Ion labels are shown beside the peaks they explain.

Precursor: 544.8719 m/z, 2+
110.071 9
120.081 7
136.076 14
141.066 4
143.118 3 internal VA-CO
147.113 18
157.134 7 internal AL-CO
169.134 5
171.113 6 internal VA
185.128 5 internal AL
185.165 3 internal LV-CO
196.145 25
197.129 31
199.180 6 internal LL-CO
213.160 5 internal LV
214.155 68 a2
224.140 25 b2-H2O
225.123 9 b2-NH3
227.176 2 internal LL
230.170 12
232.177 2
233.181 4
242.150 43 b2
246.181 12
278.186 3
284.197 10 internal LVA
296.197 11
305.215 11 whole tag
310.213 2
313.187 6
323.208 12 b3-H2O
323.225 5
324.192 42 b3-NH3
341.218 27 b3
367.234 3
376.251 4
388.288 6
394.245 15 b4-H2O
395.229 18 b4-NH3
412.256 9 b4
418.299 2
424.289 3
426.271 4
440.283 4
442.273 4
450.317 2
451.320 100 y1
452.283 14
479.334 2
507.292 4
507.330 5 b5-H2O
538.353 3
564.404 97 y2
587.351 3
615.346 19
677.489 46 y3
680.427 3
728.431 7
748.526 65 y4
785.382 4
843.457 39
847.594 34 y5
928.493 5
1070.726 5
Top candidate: QLVALLK(tmtpro)
Match probability: 0.99
Modified residues: a TMTpro tag on K7 | Formula: C45[13C]7H94N10[15N]2O12 | Mass error: +0.3 ppm | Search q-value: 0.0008 | From protein: Epsin-2 (Epn2, Q9Z1Z3) | Protein positions: 129-135 | Protein's organism: Rattus norvegicus | Stretches of unproven order: Q1-L2

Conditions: The origin of the sample is Rattus norvegicus. Conditions of this sample: material: hippocampus; time: young adult (8 weeks old at start); tmt mix: ethanol gavage and water gavage rats; fraction: 10. The peptides come from proteins digested with trypsin. Acquisition was done on Q Exactive HF.